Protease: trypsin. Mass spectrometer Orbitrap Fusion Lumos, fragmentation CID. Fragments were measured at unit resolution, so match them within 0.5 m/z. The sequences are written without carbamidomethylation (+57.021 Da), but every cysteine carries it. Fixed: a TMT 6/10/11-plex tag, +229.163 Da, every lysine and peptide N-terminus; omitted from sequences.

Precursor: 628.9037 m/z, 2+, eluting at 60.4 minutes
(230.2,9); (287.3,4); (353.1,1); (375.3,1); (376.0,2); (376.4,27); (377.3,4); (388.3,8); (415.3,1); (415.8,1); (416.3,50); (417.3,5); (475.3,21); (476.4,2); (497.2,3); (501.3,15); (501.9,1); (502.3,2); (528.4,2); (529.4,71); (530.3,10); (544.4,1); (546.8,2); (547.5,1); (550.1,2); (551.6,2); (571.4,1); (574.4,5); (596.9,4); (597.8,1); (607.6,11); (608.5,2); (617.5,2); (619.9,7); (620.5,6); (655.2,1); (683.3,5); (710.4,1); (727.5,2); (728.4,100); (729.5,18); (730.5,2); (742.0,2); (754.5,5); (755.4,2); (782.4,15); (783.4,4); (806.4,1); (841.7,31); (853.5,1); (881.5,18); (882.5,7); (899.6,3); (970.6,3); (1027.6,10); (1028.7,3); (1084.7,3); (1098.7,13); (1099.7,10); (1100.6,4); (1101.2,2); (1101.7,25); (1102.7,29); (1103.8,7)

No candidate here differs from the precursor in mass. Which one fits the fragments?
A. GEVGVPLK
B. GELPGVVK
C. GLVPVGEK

B, GELPGVVK.

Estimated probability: 99%
Interpreted peaks: 376.4: y1, 475.3: y2, 574.4: y3, 728.4: y5, 841.7: y6, 970.6: y7, 287.3: b1, 416.3: b2, 529.4: b3, 683.3: b5, 782.4: b6, 881.5: b7, 388.3: a2, 501.3: a3, 754.5: a6, 619.9: parent-H2O++, 377.3: y1 M+1, 417.3: b2 M+1, 476.4: y2 M+1, 530.3: b3 M+1, 729.5: y5 M+1, 783.4: b6 M+1, 882.5: b7 M+1